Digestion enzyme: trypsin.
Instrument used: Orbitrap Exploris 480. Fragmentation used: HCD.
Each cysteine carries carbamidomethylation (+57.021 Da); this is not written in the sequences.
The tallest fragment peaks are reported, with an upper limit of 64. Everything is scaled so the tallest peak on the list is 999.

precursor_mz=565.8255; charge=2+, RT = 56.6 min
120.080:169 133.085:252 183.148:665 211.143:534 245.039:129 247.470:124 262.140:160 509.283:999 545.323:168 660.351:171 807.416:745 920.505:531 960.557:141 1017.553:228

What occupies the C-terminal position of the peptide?
K (lysine).

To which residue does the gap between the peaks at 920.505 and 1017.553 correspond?
The gap comes to 97.048. The residue that fits is proline (P), residue mass 97.053.

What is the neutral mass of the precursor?
Result 1129.636 Da; calc: (m/z − 1.00728) × 2.

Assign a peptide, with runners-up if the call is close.
1) IPLFDGILDK	very strong

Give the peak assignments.
F immonium 120.080, a(2)+ 183.148, b(2)+ 211.143, y(2)+ 262.140, y(9)++ 509.283, y(5)+ 545.323, y(6)+ 660.351, y(7)+ 807.416, y(8)+ 920.505, y(9)+ 1017.553

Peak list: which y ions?
y2, y5, y6, y7, y8 and y9.

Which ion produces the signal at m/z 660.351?
m/z 660.351 is due to y(6)+, that is, the last 6 residues (DGILDK), charge 1+.

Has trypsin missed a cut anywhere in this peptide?
No missed sites.

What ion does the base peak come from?
The peak at m/z 509.283 is y(9)++: the last 9 residues (PLFDGILDK), charge 2+.